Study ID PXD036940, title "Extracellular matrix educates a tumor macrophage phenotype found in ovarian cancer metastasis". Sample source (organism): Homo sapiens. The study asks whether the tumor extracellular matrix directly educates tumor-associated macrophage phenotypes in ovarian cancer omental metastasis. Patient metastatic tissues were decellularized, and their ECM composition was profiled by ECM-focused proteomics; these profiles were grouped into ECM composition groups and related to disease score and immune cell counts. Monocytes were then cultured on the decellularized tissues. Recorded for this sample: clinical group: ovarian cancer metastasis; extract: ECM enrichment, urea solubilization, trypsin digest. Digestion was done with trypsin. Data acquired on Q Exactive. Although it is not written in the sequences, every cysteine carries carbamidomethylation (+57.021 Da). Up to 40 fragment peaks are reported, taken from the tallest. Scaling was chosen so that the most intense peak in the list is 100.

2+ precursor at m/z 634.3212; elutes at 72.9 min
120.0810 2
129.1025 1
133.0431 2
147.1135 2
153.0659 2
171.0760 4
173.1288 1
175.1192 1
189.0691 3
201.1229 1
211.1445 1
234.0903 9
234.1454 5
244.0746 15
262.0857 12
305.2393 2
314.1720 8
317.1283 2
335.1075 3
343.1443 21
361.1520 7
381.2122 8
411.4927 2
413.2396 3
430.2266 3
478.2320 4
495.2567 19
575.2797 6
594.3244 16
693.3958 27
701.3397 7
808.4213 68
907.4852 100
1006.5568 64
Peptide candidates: {"CTVVDVVNFSK": "high"}
Calculated mass: 1266.6278 Da
Mass error: +0.0 ppm
Share of listed intensity explained: 91%
Backbone bonds with an ion: 9 of 10
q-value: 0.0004
Protein match: Fibromodulin (FMOD, Q06828)
Taxon: Homo sapiens
Measured neutral mass: 1266.628 Da
Residues the ladder does not order: C1-T2
Annotation:
120.08: Imm-F
129.10: y1-H2O+
133.04: a1+
147.11: y1+
173.13: TV-CO internal
201.12: TV internal
234.09: a2+
234.15: y2+
244.07: b2-H2O+
262.09: b2+
314.17: VVD internal
343.14: b3-H2O+
361.15: b3+
381.21: y3+
413.24: VVDV internal
478.23: y4-NH3+
495.26: y4+
594.32: y5+
693.40: y6+
808.42: y7+
907.49: y8+
1006.56: y9+